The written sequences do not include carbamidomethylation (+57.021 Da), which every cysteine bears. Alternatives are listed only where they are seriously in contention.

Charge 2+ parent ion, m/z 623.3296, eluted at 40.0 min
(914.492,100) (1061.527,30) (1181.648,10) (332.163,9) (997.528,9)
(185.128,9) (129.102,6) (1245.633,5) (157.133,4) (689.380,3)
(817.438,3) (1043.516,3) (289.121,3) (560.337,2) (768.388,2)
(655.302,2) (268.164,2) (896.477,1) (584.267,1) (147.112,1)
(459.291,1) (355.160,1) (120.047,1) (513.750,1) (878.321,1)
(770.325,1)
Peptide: ALM[Oxidation]PQETQALK [very strong, 99%]
Modifications: oxidation on M3; Error: +0.9 ppm; Matched intensity: 89%; Protein match: Septin-1 (SEPTIN1, Q8WYJ6); Protein positions: 179-189
Annotated peaks: 147.112 [y1], 459.291 [y4], 560.337 [y5], 689.380 [y6], 817.438 [y7], 914.492 [y8], 1061.527 [y9], 185.128 [b2], 332.163 [b3], 129.102 [y1-H2O], 896.477 [y8-H2O], 997.528 [y9-CH4SO], 1043.516 [y9-H2O], 268.164 [b3-CH4SO], 157.133 [a2], 355.160 [int. PQE], 584.267 [int. PQETQ], 655.302 [int. PQETQA]

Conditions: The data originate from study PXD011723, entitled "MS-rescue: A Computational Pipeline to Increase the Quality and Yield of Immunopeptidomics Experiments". Sample from Homo sapiens. Detergent lysis, W6/32 anti-HLA class I immunoprecipitation, acid elution, reversed-phase prefractionation pooled into two fractions (odd/even), nano-UPLC-MS/MS on Orbitrap Fusion Lumos, unspecific cleavage, label-free. The sample: strain: Jurkat; material: cells; health: T-cell acute lymphoblastic leukemia; treatment: lysis with Triton X-100; dose: 0.113% (w/v); detergent concentration: high relative to critical micelle concentration; extract: HLA class I immunoprecipitation (W6/32); fraction: pooled even fractions. Proteolytic digestion was not part of the sample preparation. Instrument = Orbitrap Fusion Lumos.